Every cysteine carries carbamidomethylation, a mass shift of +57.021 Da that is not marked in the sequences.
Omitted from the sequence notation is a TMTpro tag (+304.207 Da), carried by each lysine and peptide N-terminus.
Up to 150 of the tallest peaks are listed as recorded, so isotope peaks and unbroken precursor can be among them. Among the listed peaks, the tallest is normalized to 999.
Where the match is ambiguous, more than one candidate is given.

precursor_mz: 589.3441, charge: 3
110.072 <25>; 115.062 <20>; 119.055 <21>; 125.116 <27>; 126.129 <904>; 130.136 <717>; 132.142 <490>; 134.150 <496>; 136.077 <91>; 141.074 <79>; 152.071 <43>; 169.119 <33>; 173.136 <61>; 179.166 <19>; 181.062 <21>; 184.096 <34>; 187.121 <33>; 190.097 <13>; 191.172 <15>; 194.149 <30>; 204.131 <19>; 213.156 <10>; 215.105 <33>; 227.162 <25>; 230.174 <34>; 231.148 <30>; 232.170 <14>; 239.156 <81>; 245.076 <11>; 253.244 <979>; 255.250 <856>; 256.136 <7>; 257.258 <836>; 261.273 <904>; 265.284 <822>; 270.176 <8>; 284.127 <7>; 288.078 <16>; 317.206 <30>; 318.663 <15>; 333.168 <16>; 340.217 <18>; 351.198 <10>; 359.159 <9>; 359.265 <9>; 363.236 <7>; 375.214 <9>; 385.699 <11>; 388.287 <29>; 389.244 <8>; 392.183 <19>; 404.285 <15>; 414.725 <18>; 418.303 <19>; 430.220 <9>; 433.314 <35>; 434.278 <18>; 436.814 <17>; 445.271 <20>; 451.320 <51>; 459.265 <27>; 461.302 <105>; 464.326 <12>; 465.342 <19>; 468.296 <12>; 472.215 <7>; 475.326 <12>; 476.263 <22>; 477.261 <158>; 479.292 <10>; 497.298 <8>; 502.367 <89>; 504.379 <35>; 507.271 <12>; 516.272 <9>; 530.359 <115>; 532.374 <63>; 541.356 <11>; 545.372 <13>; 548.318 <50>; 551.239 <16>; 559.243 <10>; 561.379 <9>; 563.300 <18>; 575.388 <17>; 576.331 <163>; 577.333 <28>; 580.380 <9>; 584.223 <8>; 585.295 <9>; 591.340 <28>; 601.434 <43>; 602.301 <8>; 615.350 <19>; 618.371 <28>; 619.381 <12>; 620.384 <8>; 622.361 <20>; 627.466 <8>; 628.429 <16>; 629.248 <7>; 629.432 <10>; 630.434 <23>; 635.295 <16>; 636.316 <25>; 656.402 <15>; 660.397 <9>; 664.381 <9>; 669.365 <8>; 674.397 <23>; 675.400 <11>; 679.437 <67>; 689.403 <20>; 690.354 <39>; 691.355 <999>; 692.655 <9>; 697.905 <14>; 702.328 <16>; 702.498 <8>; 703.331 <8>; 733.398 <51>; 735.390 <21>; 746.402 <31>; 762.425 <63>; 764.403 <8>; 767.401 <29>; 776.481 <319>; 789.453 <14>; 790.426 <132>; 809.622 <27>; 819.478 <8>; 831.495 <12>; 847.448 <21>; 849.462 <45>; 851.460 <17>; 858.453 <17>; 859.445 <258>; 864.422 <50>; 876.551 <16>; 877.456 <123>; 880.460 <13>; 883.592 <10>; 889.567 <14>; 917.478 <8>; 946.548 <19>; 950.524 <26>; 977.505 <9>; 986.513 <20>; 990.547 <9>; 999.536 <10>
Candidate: GDVDVSLPKVE (99%)
Modified residues: only the fixed ones | Bonds covered: 7 of 10 | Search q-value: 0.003 | Peptide ends: one end was not made by the enzyme | Order not fixed by the main ion series: G1-D2, K9-E11
Fragment matches:
mz,ion
679.437,y3
340.217,y3++
776.481,y4
889.567,y5
477.261,b2
576.331,b3
691.355,b4
790.426,b5
877.456,b6
990.547,b7
859.445,b6-H2O
762.425,a5
849.462,a6
629.432,internal-PKV
126.129,reporter ion
130.136,reporter ion
132.142,reporter ion
134.150,reporter ion
577.333,b3 isotope

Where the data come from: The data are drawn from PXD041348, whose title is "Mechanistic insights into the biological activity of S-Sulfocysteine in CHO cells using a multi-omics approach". The sample was prepared from Cricetulus griseus. Sample details: run type: fraction series; strain: CHO-K1 GS; material: cells; extract: tryptic peptides, high pH reversed-phase fraction; fraction: fraction 2. Protease used: trypsin. These spectra were measured on timsTOF Pro.